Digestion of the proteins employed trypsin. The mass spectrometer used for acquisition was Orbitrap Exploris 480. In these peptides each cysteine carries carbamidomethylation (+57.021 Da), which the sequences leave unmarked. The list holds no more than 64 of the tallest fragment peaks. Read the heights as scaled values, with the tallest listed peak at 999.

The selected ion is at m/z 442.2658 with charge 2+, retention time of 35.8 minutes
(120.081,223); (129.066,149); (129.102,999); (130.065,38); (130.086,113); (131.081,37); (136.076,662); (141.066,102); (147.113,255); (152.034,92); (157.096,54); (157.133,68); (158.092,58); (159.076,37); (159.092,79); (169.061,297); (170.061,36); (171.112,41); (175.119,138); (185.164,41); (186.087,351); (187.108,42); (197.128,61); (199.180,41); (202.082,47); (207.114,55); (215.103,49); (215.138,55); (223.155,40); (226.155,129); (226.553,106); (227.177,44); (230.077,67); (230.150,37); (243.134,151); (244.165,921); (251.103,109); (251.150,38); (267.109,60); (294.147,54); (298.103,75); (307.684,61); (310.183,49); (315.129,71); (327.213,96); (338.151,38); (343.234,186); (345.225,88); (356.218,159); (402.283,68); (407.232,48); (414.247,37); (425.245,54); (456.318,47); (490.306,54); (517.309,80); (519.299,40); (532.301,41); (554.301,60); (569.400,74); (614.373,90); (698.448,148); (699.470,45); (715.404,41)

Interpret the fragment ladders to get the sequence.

The precursor at m/z 442.2658 with charge 2+ has a neutral mass of 882.517 Da.

y ions in order from the C-terminus, measured from water plus a proton (19.018):
y1 147.113: +128.095 = K
y2 244.165: +97.052 = P
y3 343.234: +99.069 = V
y4 456.318: +113.084 = L/I
y5 569.400: +113.082 = L/I
y6 698.448: +129.048 = E
Intact peptide (MH+) less the final y ion: 185.08 = perhaps A + N, or G + Q (order unknown)

b fragments, read from the N-terminus, starting with one proton (1.007):
b2 186.087: +185.080 = perhaps A + N, or G + Q (order unknown)
b3 315.129: +129.042 = E

Putting the steps together: [185.080]ELLVPK. This is not a full sequence. L is written for L/I.

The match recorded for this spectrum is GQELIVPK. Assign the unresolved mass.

The gap of 185.080 is GQ, calculated 185.080.
Its calculated mass is 882.517 Da, and the precursor gives 882.517.

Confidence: firm
Matched peaks:
147.11 → y1 +K
244.17 → y2 +P
343.23 → y3 +V
456.32 → y4 +I
569.40 → y5 +L
698.45 → y6 +E
186.09 → b2 +GQ
315.13 → b3 +E
129.10 → y1-H2O
130.09 → y1-NH3
226.16 → y2-H2O
169.06 → b2-NH3
298.10 → b3-NH3
158.09 → a2
356.22 → ELI internal